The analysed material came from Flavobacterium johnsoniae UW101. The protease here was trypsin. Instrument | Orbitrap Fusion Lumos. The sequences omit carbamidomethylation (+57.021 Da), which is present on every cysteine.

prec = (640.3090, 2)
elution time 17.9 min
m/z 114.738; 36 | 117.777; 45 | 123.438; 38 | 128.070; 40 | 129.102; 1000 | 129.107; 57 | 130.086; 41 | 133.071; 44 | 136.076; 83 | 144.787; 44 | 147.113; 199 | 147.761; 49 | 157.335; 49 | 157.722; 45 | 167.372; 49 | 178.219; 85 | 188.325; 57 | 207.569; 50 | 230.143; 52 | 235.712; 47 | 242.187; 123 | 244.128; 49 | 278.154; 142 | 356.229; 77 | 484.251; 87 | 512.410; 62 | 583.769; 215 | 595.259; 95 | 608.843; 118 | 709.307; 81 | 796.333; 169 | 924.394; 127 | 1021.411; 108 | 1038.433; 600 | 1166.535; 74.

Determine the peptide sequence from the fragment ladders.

The neutral mass of the precursor (m/z 640.3090, 2+) is 1278.603 Da.

y ladder, read from the C-terminal end, beginning with water plus a proton (19.018):
y1 147.113: +128.095 = K
y2 278.154: +131.041 = M
y 595.259: +317.105 = a gap that may be M + W (this step gives no order)
y 709.307: +114.048 = N
y 796.333: +87.026 = S
y 924.394: +128.061 = Q
y 1038.433: +114.039 = N
y 1166.535: +128.102 = K
Subtract the last y ion from the whole peptide (MH+): 113.08 = L/I

b ladder from the N-terminus, baseline proton = 1.007:
b2 242.187: +241.180 = a gap that may be K + L/I (this step gives no order)
b3 356.229: +114.042 = N

Together the steps give LKNQSN[317.105]MK, with each open stretch written as its mass. Each L may be isoleucine.

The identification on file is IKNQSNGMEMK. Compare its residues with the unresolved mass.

Gap 317.105 -> GME (317.105)
Total: 1278.606 Da calculated, 1278.603 Da from the precursor.

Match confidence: 0.99
Labelled peaks:
- 129.102: y1-H2O
- 130.086: y1-NH3
- 147.113: y1
- 242.187: b2
- 278.154: y2
- 356.229: b3
- 583.769: y10^2
- 595.259: y5
- 709.307: y6
- 796.333: y7
- 924.394: y8
- 1021.411: y9-NH3
- 1038.433: y9
- 1166.535: y10